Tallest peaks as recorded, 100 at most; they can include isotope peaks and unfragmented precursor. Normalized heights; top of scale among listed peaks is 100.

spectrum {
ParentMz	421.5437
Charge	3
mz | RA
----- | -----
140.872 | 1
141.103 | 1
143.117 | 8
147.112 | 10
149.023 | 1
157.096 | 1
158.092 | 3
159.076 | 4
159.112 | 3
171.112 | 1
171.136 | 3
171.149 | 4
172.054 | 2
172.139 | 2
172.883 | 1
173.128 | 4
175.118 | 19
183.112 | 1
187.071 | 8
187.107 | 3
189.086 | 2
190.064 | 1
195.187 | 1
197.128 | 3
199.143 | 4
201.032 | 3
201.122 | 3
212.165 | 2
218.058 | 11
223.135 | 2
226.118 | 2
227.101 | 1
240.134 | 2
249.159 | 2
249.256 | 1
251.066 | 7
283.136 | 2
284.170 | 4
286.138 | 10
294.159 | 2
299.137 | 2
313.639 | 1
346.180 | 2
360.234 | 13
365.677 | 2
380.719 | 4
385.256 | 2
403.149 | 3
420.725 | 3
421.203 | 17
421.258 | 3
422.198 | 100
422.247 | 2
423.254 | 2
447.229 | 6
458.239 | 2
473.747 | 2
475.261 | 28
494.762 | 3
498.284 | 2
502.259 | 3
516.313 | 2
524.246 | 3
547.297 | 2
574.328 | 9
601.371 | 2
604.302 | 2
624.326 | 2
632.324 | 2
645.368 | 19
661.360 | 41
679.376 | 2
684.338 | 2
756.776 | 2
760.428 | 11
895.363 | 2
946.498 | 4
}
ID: GC[Carbamidomethyl]VGEVSVN[Deamidated]GKR
Assignment confidence: 99%
Molecular formula: C50H87N17O19S
Monoisotopic mass: 1261.6085 Da
Error: +0.6 ppm
Intensity explained: 39%
From protein: Basement membrane-specific heparan sulfate proteoglycan core protein (HSPG2, P98160)
Residues the ladder does not order: G1-C2, G4-E5, G10-K11
Assigned peaks:
175.118  y1
360.234  y3
475.261  y4
574.328  y5
661.360  y6
760.428  y7
380.719  y7++
946.498  y9
473.747  y9++
218.058  b2
158.092  y1-NH3
458.239  y4-NH3
190.064  a2
157.096  internal VG
159.076  internal GE-CO
159.112  internal VS-CO
187.071  internal GE
187.107  internal VS
286.138  internal VGE

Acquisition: In terms of species, the sample is from Homo sapiens. Sample details: material: kidney glomeruli (laser-microdissected, FFPE biopsy); clinical group: control (time zero kidney transplant). Protease for the digest: trypsin. The mass spectrometer was Q Exactive.